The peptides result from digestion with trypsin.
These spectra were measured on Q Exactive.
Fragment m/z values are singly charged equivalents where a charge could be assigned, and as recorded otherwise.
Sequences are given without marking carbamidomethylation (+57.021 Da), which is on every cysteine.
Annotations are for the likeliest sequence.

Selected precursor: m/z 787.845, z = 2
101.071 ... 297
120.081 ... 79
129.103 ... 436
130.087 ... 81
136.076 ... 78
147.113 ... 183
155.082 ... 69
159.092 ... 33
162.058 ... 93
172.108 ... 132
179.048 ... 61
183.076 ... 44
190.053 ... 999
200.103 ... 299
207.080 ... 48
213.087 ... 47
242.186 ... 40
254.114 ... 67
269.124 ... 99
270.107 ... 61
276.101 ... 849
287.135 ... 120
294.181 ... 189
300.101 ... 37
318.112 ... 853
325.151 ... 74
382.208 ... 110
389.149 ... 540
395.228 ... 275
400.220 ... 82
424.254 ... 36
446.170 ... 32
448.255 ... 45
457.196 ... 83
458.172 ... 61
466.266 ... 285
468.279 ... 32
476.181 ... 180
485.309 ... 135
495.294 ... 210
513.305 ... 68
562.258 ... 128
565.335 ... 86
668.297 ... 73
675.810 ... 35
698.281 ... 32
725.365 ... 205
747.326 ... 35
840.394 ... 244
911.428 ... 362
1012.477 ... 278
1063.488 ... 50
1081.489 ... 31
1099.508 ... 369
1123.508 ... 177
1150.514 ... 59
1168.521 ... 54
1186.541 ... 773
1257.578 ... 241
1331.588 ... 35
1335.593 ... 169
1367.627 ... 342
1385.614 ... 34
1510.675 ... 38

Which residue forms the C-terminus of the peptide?
Lysine, i.e. K.

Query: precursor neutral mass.
1573.675 Da, obtained as 2 × (m/z − 1.00728).

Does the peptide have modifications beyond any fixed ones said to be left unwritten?
Yes. Modification list: acetylation on the N-terminus and oxidation on M1.

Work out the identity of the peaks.
y1 147.11
y2 294.18
y3 395.23
y4 466.27
y5 565.34
y6 725.37
y7 840.39
y8 911.43
y9 1012.48
y10 1099.51
y11 1186.54
y12 1257.58
b1 190.05
b2 318.11
b3 389.15
b4 476.18
y1-H2O 129.10
y1-NH3 130.09
y4-H2O 448.26
y10-H2O 1081.49
y11-H2O 1168.52
y13-H2O 1367.63
b2-CH4SO 254.11
b2-H2O 300.10
b3-CH4SO 325.15
b4-H2O 458.17
a1 162.06
int(QA-CO) 172.11
int(QA) 200.10
int(QAS-H2O) 269.12
int(QAS) 287.14
int(ADCV) 446.17
immonium Q 101.07
immonium F 120.08

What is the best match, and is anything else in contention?
[Acetyl]-M[Oxidation]QASSTADCVATFK - 0.99